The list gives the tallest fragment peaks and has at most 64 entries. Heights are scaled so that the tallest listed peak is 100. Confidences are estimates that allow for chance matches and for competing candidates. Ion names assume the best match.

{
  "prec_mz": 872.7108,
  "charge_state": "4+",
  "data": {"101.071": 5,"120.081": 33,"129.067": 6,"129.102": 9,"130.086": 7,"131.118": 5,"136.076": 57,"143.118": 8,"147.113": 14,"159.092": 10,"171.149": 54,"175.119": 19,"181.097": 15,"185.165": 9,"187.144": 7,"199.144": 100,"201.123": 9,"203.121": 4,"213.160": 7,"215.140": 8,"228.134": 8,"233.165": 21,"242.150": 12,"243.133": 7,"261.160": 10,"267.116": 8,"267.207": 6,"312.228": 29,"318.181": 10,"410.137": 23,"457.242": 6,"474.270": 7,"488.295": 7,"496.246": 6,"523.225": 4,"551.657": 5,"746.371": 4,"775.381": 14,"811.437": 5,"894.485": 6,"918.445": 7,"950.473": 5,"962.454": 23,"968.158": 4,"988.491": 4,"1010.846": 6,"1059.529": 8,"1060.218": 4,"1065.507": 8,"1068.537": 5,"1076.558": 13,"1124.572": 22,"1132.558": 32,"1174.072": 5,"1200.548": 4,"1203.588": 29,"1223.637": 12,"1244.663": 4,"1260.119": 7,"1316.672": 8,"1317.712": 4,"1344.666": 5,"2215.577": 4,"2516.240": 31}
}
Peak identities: 175.119 (y1) | 488.295 (y4) | 746.371 (y6) | 962.454 (y8) | 1132.558 (y10) | 1203.588 (y11) | 1316.672 (y12) | 2516.240 (y23) | 1059.529 (y31³⁺) | 199.144 (b2) | 312.228 (b3) | 171.149 (a2) | 129.067 (internal GA) | 185.165 (internal VI-CO) | 201.123 (internal LS) | 213.160 (internal VI) | 228.134 (internal GIG) | 233.165 (internal IF-CO) | 242.150 (internal QI) | 261.160 (internal IF) | 318.181 (internal IFG) | 101.071 (imm Q) | 120.081 (imm F)
Possible sequences:
#1 VVIFGAGSAGIGIADQIRDTMVLAGLSEEEANKR (high)
Share of listed intensity explained: 56%; Bond coverage: 10 of 33; From protein: NAD-dependent malic enzyme 2 (maeA, P45868); Protein positions: 318-351; Measured neutral mass: 3486.814 Da

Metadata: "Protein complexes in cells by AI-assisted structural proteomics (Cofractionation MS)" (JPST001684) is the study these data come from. The sample was obtained from Bacillus subtilis subsp. subtilis str. 168. Sample conditions: strain: 168. Enzyme used for proteolysis: trypsin. Data acquired on Q Exactive.